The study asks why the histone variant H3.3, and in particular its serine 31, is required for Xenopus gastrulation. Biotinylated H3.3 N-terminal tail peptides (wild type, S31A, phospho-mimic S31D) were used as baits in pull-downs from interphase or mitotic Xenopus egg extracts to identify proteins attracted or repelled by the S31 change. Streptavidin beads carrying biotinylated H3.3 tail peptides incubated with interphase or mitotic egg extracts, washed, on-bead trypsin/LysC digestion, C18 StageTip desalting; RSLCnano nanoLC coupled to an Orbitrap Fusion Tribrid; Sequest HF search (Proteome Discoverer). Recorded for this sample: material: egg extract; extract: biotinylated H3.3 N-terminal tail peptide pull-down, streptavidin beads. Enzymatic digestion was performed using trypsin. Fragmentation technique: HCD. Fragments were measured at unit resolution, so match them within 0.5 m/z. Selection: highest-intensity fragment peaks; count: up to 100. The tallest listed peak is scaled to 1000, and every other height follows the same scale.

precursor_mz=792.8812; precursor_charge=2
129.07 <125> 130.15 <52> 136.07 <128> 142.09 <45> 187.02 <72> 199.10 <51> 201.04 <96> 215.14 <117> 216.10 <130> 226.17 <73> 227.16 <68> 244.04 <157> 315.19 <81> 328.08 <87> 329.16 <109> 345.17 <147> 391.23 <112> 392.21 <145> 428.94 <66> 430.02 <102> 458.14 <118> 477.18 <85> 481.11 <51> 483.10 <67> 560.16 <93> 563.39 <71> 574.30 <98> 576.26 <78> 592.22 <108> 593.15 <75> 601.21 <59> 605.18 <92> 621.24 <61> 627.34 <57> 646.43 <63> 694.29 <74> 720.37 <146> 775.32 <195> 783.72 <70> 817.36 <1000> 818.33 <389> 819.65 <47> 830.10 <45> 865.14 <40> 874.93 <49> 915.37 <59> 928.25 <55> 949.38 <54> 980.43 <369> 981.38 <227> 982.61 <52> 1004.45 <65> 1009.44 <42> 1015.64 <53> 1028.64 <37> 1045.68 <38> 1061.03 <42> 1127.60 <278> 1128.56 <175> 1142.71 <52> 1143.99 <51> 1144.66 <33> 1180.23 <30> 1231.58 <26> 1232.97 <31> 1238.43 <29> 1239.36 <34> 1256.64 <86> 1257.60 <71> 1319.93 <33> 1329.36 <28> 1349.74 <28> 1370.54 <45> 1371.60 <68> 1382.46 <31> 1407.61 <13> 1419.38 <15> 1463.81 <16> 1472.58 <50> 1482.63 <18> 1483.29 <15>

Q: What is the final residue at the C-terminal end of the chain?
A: Lysine (K).

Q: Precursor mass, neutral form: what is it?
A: 1583.748 Da, which is the difference m/z − 1.00728 multiplied by 2.

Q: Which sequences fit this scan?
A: LTNEFYPQAEGSTK
Match confidence: 0.99

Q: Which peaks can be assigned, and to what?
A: 129.07 [y1-H2O], 136.07 [Imm-Y], 187.02 [a2], 215.14 [b2], 329.16 [b3], 392.21 [y4], 458.14 [b4], 574.30 [y6-H2O], 592.22 [y6], 605.18 [b5], 720.37 [y7], 817.36 [y8], 818.33 [y8 isotope], 980.43 [y9], 981.38 [y9 isotope], 1127.60 [y10], 1128.56 [y10 isotope], 1256.64 [y11], 1257.60 [y11 isotope], 1370.54 [y12]

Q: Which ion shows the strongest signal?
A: The peak at m/z 817.36 is the ion y8, which here means the last 8 residues (PQAEGSTK), charge 1+.